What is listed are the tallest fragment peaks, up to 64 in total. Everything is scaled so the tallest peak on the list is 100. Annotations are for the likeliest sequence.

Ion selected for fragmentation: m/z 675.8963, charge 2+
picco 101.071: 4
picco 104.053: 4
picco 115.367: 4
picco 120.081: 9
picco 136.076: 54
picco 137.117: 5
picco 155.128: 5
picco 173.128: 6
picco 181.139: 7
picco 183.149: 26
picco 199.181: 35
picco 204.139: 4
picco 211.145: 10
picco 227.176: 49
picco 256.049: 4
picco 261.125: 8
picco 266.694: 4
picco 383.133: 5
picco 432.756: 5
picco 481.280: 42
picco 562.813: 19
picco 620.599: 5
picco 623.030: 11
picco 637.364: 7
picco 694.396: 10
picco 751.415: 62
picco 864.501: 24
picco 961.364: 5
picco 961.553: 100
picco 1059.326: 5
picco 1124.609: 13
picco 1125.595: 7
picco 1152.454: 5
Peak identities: y1 at 181.139; y6 at 694.396; y7 at 751.415; y8 at 864.501; y8++ at 432.756; y9 at 961.553; y9++ at 481.280; y10 at 1124.609; y10++ at 562.813; b2 at 227.176; a2 at 199.181; PL-CO internal at 183.149; PL internal at 211.145; YP internal at 261.125; immonium Q at 101.071; immonium Y at 136.076
Call: LLYPLGGQTNLR[Label:13C(6)]
Reliability: almost certain, 99%
Calculated mass: 1349.7763 Da
Error: +1.3 ppm
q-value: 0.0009
From protein: Nucleoporin NUP188 (NUP188, Q5SRE5)
Protein positions: 501-512
Measured neutral mass: 1349.778 Da

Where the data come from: The biological material was derived from Homo sapiens. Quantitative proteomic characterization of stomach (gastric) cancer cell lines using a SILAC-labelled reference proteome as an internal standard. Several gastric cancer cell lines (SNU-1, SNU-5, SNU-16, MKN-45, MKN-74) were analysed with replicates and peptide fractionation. Experimental condition: strain: SNU-1; material: cells; health: stomach cancer; fraction: fraction 7. Proteins were digested with trypsin. Setup: Q Exactive, HCD.